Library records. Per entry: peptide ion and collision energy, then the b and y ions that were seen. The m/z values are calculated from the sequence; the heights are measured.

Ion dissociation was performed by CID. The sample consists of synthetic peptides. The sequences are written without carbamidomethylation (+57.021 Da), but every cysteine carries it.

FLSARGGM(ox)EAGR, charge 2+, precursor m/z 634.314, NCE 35
232.140 2 y2
261.160 12 b2
303.178 100 y3
345.190 1 b7++
347.153 1 y7++
348.192 6 b3
419.229 10 b4
425.203 4 y8++
432.220 7 y4
460.722 8 y9++
483.229 7 b9++
504.238 8 y10++
518.748 1 b10++
547.258 12 b11++
560.780 10 y11++
575.330 42 b5
579.255 5 y5
689.373 8 b7
693.298 46 y7
836.408 9 b8
849.400 1 y8
920.437 1 y9
965.451 87 b9
1007.469 1 y10
1036.488 14 b10
1093.510 25 b11
1120.553 3 y11

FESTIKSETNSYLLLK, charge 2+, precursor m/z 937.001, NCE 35
277.118 4 b2
364.150 3 b3
373.281 7 y3
461.729 2 b8++
465.198 2 b4
476.279 1 y8++
486.365 3 y4
512.253 1 b9++
540.800 2 y9++
569.275 1 b10++
578.282 8 b5
584.316 1 y10++
612.791 2 b11++
648.364 9 y11++
649.428 7 y5
694.322 4 b12++
704.906 12 y12++
706.377 4 b6
736.460 8 y6
750.864 8 b13++
755.430 5 y13++
793.409 13 b7
798.946 49 y14++
807.406 7 b14++
850.503 11 y7
863.467 7 y15++
863.949 7 b15++
922.452 14 b8
951.551 16 y8
1023.499 5 b9
1080.594 20 y9
1137.542 4 b10
1167.626 100 y10
1224.574 10 b11
1295.721 71 y11
1387.638 8 b12
1408.805 8 y12
1500.722 13 b13
1509.852 2 y13
1596.884 6 y14
1613.806 14 b14
1725.927 2 y15
1726.890 9 b15

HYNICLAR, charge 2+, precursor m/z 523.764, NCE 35
175.119 3 y1
246.156 2 y2
260.139 1 y4++
264.632 1 b4++
301.130 53 b2
316.681 1 y5++
359.240 3 y3
373.703 1 y6++
401.189 1 b6++
415.172 4 b3
436.708 1 b7++
455.234 2 y7++
519.271 4 y4
528.257 2 b4
632.355 20 y5
688.287 2 b5
746.398 100 y6
801.371 3 b6
872.408 5 b7
909.461 58 y7

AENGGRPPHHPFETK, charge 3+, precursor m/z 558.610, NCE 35
201.087 5 b2
248.160 8 y2
293.141 1 b6++
311.166 1 y5++
315.130 1 b3
341.667 1 b7++
372.151 1 b4
377.203 1 y3
379.695 5 y6++
390.193 1 b8++
429.173 1 b5
448.225 1 y7++
458.723 3 b9++
524.271 1 y4
527.252 15 b10++
545.277 3 y9++
585.274 2 b6
621.324 15 y5
623.328 1 y10++
651.839 5 y11++
680.349 24 y12++
682.327 1 b7
713.834 46 b13++
737.371 100 y13++
758.383 5 y6
764.358 2 b14++
779.379 1 b8
801.892 1 y14++
916.438 5 b9
992.495 1 y8
1053.497 1 b10
1089.548 1 y9

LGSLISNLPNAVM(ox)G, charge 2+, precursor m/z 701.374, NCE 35
223.075 15 y2
258.145 1 b3
322.143 5 y3
371.229 5 b4
393.180 3 y4
484.313 23 b5
507.223 3 y5
571.345 7 b6
604.276 100 y6
685.388 26 b7
717.360 15 y7
798.472 37 b8
831.403 7 y8
895.525 4 b9
918.435 39 y9
1009.568 6 b10
1031.519 4 y10
1080.605 12 b11
1144.603 3 y11
1179.673 54 b12
1231.635 1 y12
1288.657 1 y13

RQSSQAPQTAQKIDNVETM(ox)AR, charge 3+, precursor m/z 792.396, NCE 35
246.156 1 y2
285.167 2 b2
294.148 1 b5++
312.145 1 y5++
329.667 5 b6++
372.199 2 b3
378.193 1 b7++
393.191 2 y3
442.223 2 b8++
459.231 2 b4
476.214 2 y8++
492.746 13 b9++
494.239 16 y4
528.265 6 b10++
532.756 1 y9++
587.290 19 b5
592.294 6 b11++
596.803 21 y10++
623.282 29 y5
656.342 11 b12++
658.327 100 b6
696.351 12 y12++
712.884 80 b13++
722.350 17 y6
746.875 7 y13++
755.379 7 b7
770.397 44 b14++
827.419 27 b15++
836.393 44 y7
859.431 28 y15++
876.953 8 b16++
883.438 31 b8
894.949 5 y16++
941.474 18 b17++
951.420 78 y8
984.486 21 b9
991.998 5 b18++
1002.494 8 y18++
1046.010 2 y19++
1055.523 41 b10
1064.504 75 y9
1065.516 44 b19++
1101.034 11 b20++
1110.040 5 y20++
1183.581 52 b11
1192.599 22 y10
1311.676 5 b12
1320.658 6 y11
1391.695 3 y12
1424.760 1 b13
1492.742 1 y13
1620.801 1 y14

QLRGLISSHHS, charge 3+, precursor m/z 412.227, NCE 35
122.058 1 y2++
228.140 3 b4++
234.104 6 y4++
242.150 6 b2
243.109 16 y2
277.620 42 y5++
284.682 11 b5++
334.162 28 y6++
341.224 24 b6++
380.168 27 y3
384.740 17 b7++
390.704 12 y7++
398.251 9 b3
419.214 3 y8++
428.256 3 b8++
455.272 3 b4
467.200 27 y4
496.785 17 b9++
497.265 20 y9++
554.232 100 y5
565.315 17 b10++
568.357 43 b5
667.316 9 y6
681.441 13 b6
768.473 1 b7
837.421 1 y8
855.505 1 b8
992.564 1 b9